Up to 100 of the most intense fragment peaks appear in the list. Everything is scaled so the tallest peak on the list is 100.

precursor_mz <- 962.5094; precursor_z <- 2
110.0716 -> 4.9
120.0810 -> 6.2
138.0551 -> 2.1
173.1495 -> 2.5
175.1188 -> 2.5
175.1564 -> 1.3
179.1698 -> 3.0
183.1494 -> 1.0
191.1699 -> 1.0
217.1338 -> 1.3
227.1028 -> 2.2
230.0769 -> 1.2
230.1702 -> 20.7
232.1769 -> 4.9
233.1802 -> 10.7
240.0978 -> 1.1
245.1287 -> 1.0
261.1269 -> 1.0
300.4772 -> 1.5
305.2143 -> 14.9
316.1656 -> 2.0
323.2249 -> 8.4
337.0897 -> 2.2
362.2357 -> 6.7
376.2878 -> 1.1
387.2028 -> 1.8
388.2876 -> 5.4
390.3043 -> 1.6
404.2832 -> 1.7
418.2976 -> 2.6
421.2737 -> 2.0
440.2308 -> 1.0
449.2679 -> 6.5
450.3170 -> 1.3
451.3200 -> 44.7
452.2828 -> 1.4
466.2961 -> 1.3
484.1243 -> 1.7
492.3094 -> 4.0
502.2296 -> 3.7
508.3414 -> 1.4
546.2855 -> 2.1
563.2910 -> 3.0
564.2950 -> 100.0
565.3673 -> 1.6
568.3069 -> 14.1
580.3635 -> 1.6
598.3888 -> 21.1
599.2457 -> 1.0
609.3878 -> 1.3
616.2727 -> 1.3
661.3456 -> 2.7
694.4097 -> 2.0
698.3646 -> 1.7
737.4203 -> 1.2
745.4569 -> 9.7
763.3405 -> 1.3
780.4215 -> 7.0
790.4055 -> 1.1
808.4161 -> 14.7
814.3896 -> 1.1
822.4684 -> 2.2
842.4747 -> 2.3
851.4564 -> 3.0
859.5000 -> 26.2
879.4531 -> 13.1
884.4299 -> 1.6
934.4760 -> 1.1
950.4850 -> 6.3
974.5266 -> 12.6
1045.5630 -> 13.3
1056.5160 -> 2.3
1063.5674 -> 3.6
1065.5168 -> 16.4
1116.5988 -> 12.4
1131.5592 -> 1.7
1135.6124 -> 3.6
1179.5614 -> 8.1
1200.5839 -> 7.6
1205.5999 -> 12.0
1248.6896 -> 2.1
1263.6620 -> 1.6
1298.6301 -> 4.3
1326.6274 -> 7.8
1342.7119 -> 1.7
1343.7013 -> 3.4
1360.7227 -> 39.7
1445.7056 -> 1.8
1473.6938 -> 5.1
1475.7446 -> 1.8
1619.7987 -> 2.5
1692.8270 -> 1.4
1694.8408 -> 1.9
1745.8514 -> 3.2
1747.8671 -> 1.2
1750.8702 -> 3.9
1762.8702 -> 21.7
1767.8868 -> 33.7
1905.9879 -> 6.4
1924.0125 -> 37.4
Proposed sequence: [TMTpro]-GSDPFAADNFFK[TMTpro] (near certain)
Molecular formula: C77[13C]14H132N16[15N]4O25; Theoretical neutral mass: 1923.0024 Da; Precursor mass error: +1.0 ppm; Intensity explained: 66%; Cleavages seen: 11 of 11; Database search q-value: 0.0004; Protein: Epidermal growth factor receptor substrate 15 isoform X1 (EPS15, A0A9F2WF17); Residues: 669-680; Measured neutral mass: 1923.004 Da
Interpreted peaks: 564.30 [b3], 451.32 [y1], 1360.72 [y9], 1924.01 [p], 859.50 [y4], 598.39 [y2], 1065.52 [b8], 305.21 [intact tag], 808.42 [b5], 1045.56 [y6], 879.45 [b6], 974.53 [y5], 1116.60 [y7], 745.46 [y3], 1179.56 [b9], 1326.63 [b10], 780.42 [a5], 362.24 [b1], 449.27 [b2], 950.49 [b7], 120.08 [imm. F], 1473.69 [b11], 1298.63 [a10], 502.23 [internal-PFAAD], 1343.70 [y9-NH3], 851.46 [a6], 661.35 [b4], 842.47 [y4-NH3], 546.29 [b3-H2O], 316.17 [internal-PFA], 421.27 [a2], 1475.74 [y10], 1445.71 [a11], 387.20 [internal-PFAA], 1342.71 [y9-H2O], 1263.66 [y8], 616.27 [internal-PFAADN], 217.13 [internal-PF-CO], 230.08 [internal-DN], 790.41 [b5-H2O], 245.13 [internal-PF]

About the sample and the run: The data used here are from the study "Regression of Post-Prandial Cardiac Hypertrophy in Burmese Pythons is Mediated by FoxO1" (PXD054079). The sample was sourced from Python bivittatus. Sample conditions: material: heart ventricle tissue; mixed: pooled feeding timepoints (TMT multiplex). Cleavage enzyme: trypsin. The data come from Q Exactive HF-X. Fragment m/z values are singly charged equivalents where a charge could be assigned, and as recorded otherwise.